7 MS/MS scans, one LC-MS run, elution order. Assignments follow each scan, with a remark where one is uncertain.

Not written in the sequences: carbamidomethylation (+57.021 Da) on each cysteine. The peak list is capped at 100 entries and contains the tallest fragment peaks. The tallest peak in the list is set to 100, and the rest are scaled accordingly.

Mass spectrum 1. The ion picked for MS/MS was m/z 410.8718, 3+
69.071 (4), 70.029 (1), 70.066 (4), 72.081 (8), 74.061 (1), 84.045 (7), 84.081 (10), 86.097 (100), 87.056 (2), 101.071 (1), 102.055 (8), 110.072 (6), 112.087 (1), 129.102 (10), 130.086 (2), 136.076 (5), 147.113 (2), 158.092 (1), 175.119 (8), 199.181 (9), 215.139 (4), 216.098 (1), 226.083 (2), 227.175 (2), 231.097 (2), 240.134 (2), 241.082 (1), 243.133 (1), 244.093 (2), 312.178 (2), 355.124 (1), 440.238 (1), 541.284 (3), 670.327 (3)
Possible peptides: {"TKDYVGDAAYK": "60%"}
Observed mass: 1229.594 Da
Ions assigned: 72.081 imm(V), 74.061 y1++, 84.081 imm(K-NH3), 129.102 y1-H2O, 130.086 y1-NH3, 136.076 imm(Y), 147.113 y1

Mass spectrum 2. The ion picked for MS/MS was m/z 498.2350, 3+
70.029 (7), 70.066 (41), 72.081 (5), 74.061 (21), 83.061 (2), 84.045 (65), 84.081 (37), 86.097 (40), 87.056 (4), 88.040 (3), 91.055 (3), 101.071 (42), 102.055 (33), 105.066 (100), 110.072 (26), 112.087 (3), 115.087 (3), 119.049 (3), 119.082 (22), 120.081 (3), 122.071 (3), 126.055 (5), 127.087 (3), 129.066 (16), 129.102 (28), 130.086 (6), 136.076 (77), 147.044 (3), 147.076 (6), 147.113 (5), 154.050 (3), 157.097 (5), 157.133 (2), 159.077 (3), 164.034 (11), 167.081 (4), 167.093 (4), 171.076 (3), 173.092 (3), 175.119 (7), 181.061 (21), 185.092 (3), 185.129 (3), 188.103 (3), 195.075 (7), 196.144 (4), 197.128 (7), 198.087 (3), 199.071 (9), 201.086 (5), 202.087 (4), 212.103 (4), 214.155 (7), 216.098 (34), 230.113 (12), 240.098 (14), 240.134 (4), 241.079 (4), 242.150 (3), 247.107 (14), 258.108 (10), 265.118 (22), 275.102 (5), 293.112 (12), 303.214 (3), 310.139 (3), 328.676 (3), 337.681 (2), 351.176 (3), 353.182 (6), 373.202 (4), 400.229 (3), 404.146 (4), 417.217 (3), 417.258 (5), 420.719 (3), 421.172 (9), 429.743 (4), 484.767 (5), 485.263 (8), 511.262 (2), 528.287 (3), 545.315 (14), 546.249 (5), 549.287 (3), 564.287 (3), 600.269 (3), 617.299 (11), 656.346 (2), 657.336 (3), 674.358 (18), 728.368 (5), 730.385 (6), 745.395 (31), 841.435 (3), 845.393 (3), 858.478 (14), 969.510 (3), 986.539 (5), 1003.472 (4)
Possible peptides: {"TQYPSAGSHNQFR": "95%"}
Observed mass: 1491.683 Da
Ions assigned: 70.066 imm(P), 74.061 a1, 84.045 imm(Q-NH3), 87.056 imm(N), 101.071 imm(Q), 110.072 imm(H), 112.087 imm(R-NH3), 120.081 imm(F), 136.076 imm(Y), 175.119 y1, 212.103 b2-H2O, 230.113 b2, 351.176 y5++, 564.287 y4, 845.393 y7, 1003.472 y9

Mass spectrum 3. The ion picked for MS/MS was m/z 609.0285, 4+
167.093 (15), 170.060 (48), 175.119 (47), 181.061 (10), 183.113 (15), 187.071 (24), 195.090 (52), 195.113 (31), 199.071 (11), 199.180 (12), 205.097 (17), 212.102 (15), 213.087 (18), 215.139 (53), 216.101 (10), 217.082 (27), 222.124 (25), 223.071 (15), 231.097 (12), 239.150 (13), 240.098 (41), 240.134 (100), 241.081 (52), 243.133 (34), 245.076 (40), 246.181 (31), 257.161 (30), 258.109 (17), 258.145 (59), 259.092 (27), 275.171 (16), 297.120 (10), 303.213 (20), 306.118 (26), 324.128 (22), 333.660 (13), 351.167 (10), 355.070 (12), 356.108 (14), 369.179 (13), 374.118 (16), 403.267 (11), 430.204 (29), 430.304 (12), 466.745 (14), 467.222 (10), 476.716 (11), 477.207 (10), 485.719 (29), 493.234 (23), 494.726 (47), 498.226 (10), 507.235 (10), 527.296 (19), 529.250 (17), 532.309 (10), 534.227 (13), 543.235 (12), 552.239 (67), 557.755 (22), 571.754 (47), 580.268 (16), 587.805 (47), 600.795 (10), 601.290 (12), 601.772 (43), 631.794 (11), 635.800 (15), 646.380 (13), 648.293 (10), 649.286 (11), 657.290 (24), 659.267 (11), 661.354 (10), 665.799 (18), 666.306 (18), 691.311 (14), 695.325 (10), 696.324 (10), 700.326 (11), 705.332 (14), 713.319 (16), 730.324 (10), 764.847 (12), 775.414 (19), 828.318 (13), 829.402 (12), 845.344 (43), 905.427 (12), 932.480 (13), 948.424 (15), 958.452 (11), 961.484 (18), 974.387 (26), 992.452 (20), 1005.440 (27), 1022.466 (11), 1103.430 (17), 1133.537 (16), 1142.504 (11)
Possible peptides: {"HGEWRPSYEKEEDEEEKQK": "99%"}
Observed mass: 2432.085 Da
Ions assigned: 167.093 a2, 195.090 b2, 257.161 y2-H2O, 258.145 y2-NH3, 275.171 y2, 306.118 b3-H2O, 324.128 b3, 333.660 b5++, 403.267 y3, 467.222 b11+++, 498.226 b8-H2O++, 507.235 b8++, 532.309 y4, 571.754 b9++, 635.800 b10++, 648.293 b5-H2O, 649.286 b5-NH3, 661.354 y5, 666.306 b5, 691.311 b11-H2O++, 700.326 b11++, 764.847 b12++, 905.427 y7, 1142.504 b9

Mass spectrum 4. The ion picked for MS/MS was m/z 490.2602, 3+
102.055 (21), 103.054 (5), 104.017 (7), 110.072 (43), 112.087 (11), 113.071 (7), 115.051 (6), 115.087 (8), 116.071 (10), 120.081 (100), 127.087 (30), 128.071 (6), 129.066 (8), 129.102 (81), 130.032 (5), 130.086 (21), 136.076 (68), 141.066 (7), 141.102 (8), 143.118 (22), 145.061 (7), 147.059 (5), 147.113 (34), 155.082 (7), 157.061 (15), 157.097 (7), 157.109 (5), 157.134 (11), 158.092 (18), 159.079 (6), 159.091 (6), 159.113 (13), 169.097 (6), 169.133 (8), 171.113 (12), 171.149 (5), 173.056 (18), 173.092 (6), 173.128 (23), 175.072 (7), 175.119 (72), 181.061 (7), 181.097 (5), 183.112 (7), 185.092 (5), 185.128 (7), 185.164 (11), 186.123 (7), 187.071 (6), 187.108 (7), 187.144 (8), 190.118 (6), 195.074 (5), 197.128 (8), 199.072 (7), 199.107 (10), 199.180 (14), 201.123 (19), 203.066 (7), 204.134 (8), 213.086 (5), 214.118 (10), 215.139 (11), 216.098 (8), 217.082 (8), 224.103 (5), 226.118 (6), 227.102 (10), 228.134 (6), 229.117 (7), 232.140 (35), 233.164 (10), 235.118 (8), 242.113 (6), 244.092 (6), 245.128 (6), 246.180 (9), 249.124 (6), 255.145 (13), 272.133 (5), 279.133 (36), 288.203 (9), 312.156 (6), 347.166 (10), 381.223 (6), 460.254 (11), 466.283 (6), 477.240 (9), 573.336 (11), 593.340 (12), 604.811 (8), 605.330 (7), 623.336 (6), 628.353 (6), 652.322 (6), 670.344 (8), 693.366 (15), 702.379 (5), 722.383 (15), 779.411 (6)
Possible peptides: {"KPVDETPELLDGR": "90%"}
Observed mass: 1467.759 Da
Ions assigned: 102.055 imm(E), 112.087 imm(R-NH3), 157.109 y1-H2O, 158.092 y1-NH3, 175.119 y1, 232.140 y2, 347.166 y3, 460.254 y4, 573.336 y5, 670.344 b6, 702.379 y6

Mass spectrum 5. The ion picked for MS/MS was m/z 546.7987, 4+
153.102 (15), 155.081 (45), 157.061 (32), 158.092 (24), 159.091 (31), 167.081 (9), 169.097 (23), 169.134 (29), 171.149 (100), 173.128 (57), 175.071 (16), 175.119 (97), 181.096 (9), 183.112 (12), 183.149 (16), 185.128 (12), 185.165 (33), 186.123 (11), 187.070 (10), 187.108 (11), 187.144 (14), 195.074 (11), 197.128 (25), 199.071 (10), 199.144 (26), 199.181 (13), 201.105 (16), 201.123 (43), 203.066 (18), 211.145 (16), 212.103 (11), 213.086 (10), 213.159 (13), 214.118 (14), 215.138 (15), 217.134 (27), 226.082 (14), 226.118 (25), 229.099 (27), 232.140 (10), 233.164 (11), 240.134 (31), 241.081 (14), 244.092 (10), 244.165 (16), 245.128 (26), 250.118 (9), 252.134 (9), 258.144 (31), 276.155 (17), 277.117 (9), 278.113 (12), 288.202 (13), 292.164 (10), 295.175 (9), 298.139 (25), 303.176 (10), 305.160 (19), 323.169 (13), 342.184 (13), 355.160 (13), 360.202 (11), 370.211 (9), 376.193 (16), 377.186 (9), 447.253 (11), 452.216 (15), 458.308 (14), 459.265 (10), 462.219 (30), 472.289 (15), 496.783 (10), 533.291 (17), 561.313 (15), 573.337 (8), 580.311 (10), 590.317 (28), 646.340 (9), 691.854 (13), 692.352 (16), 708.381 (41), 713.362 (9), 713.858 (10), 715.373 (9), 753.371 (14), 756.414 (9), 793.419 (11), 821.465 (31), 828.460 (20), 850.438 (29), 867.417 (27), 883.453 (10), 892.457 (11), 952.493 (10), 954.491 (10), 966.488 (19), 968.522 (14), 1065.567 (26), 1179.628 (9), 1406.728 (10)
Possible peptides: {"VVPGPAEKPMIVVNYKGEEK": "90%"}
Observed mass: 2183.166 Da
Ions assigned: 171.149 a2, 199.144 b2, 258.144 y2-H2O, 276.155 y2, 377.186 y6++, 462.219 y4, 533.291 y9++, 590.317 y5, 646.340 y11-H2O++, 753.371 y6, 867.417 y7, 966.488 y8, 1065.567 y9, 1406.728 y12

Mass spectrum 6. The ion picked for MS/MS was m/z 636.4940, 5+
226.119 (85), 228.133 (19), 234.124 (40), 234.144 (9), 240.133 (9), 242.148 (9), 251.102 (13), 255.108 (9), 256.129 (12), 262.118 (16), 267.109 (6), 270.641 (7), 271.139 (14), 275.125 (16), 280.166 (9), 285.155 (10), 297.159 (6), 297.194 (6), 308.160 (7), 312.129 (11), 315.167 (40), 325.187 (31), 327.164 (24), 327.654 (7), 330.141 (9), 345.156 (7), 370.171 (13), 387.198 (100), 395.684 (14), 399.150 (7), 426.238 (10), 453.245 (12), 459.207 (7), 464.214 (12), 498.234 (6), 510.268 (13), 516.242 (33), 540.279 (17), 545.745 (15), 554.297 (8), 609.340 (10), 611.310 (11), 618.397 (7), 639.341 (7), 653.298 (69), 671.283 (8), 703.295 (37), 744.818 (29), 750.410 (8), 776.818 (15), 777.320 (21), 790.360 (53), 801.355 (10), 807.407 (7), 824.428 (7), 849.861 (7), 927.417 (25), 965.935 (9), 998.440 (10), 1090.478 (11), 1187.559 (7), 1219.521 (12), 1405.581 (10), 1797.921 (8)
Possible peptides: {"NVTPQVQGVNFGGTNIM(+15.99)GEEYHHHEPDR": "90%"}
Observed mass: 3177.434 Da
Ions assigned: 226.119 PQ internal, 228.133 QV internal, 234.124 NF-CO internal, 262.118 NF internal, 267.109 HE internal, 271.139 GVN internal, 275.125 HH internal, 285.155 VQG internal, 297.159 b3-H2O, 315.167 b3, 325.187 PQV internal, 327.164 TPQ internal, 330.141 GGTN internal, 370.171 y3-NH3, 387.198 y3, 395.684 y6++, 426.238 VTPQ internal, 453.245 PQVQ internal, 464.214 y7++, 498.234 y4-H2O, 510.268 PQVQG internal, 516.242 y4, 540.279 b5, 545.745 y8++, 609.340 PQVQGV internal, 639.341 b6, 653.298 y5, 703.295 y11++, 744.818 y12-CH4SO++, 776.818 y12++, 777.320 y12++ 13C, 790.360 y6, 807.407 b8-NH3, 824.428 b8, 927.417 y7, 1090.478 y8, 1219.521 y9, 1405.581 y11

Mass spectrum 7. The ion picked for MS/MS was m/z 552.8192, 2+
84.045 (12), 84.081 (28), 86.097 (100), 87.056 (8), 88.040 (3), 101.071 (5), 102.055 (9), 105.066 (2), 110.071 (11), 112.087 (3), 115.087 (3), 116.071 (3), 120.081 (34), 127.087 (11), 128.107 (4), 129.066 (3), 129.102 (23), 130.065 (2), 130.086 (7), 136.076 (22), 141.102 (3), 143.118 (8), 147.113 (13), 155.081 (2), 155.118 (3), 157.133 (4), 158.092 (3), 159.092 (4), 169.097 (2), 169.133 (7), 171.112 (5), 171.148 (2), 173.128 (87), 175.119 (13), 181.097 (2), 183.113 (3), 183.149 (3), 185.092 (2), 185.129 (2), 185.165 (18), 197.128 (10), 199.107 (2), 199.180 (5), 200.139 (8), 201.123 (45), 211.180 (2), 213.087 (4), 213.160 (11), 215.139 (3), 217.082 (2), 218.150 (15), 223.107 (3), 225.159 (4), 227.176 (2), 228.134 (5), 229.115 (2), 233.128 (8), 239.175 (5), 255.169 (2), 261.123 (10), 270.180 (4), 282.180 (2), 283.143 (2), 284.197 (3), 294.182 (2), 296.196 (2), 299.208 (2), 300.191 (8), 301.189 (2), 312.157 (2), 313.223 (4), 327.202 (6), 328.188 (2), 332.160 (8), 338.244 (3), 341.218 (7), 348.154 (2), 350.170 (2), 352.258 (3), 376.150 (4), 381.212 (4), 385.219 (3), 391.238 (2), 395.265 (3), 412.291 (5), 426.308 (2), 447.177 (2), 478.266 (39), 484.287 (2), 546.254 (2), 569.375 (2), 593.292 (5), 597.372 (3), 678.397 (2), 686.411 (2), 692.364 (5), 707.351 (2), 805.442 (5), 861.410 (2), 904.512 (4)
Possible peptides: {"SIVLVDPYAK": "99%"}
Observed mass: 1103.624 Da
Ions assigned: 84.081 imm(K-NH3), 86.097 imm(L/I), 88.040 imm(D), 129.102 y1-H2O, 130.086 y1-NH3, 136.076 imm(Y), 147.113 y1, 173.128 a2, 183.113 b2-H2O, 185.092 DP-CO internal, 185.165 IV-CO internal, 200.139 y2-H2O, 201.123 b2, 213.087 DP internal, 213.160 IV internal, 218.150 y2, 233.128 PY-CO internal, 261.123 PY internal, 282.180 b3-H2O, 300.191 b3, 312.157 VDP internal, 328.188 LVD internal, 332.160 PYA internal, 376.150 DPY internal, 381.212 y3, 395.265 b4-H2O, 478.266 y4, 593.292 y5, 692.364 y6, 805.442 y7, 904.512 y8

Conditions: Peptides were generated by digestion with trypsin. Dissociation method: HCD.